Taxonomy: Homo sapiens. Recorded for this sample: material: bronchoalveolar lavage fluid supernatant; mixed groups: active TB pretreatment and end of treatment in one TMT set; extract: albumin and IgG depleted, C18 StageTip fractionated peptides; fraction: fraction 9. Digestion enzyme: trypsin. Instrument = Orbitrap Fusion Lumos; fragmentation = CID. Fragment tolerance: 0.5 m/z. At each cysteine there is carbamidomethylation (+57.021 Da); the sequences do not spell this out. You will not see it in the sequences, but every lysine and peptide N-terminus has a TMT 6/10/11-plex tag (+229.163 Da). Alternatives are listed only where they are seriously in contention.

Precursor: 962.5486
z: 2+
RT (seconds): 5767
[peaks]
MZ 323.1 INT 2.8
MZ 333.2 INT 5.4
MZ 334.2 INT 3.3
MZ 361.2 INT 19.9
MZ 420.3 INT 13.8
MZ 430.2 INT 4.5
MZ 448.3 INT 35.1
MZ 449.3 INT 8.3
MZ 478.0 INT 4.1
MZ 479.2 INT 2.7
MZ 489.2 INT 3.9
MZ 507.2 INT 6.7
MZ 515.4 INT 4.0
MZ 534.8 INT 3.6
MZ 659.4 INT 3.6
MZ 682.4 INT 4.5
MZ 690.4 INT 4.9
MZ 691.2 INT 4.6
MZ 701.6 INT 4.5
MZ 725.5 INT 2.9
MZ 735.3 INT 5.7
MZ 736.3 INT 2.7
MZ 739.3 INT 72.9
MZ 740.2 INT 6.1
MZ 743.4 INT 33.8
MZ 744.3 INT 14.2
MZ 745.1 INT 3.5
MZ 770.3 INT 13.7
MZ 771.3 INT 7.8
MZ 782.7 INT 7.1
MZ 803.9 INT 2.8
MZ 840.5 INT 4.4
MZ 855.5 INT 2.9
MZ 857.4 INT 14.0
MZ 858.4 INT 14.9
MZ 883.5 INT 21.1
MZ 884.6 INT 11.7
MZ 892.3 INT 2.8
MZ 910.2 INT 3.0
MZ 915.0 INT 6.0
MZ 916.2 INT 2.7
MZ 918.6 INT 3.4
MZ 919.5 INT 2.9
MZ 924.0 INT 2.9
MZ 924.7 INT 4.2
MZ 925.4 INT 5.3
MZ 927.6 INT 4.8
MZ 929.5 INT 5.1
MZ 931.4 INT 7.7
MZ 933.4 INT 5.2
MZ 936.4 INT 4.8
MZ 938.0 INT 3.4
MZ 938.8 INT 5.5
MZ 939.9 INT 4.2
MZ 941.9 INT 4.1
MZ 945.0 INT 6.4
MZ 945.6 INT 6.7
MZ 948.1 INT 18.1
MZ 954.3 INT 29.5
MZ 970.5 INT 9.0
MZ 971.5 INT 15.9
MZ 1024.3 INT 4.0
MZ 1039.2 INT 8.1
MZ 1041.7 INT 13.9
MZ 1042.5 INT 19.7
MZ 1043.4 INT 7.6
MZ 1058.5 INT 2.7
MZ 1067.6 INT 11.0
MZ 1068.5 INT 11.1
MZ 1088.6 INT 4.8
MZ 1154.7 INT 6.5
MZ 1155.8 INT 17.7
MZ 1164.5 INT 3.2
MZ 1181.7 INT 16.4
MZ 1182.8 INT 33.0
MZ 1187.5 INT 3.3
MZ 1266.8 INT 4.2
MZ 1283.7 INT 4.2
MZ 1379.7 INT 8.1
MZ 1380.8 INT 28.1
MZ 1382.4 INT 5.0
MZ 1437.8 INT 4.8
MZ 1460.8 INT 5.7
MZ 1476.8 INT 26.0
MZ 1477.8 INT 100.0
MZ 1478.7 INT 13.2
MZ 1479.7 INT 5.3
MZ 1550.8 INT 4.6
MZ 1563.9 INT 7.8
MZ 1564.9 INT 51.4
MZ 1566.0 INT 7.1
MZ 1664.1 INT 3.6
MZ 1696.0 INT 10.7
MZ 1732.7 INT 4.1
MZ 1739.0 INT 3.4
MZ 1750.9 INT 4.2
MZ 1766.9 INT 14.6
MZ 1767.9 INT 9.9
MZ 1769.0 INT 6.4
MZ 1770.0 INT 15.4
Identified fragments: 743.4 y7+; 857.4 y8+ +N; 970.5 y9+ +L; 1041.7 y10+ +A; 1154.7 y11+ +L; 1379.7 y13+ +PQ; 690.4 y13++; 1476.8 y14+ +P; 739.3 y14++; 1563.9 y15+ +S; 361.2 b1+ +M; 448.3 b2+ +S; 770.3 b5+ +PPQ; 883.5 b6+ +L; 1067.6 b8+ +AL; 1181.7 b9+ +N; 725.5 y7-H2O+; 840.5 y8-NH3+; 430.2 b2-H2O+; 936.4 b7-H2O+; 1164.5 b9-NH3+; 333.2 a1+; 420.3 a2+; 855.5 a6+; 449.3 b2+ isotope; 744.3 y7+ isotope; 771.3 b5+ isotope; 884.6 b6+ isotope
Call: MSPPQLALNPSALLSR
Estimated confidence: high
Monoisotopic mass: 1923.0815 Da; From protein: Fetuin-B (FETUB, Q9UGM5); Protein positions: 19-34; Taxon: Homo sapiens; Cleavage: one end was not made by the enzyme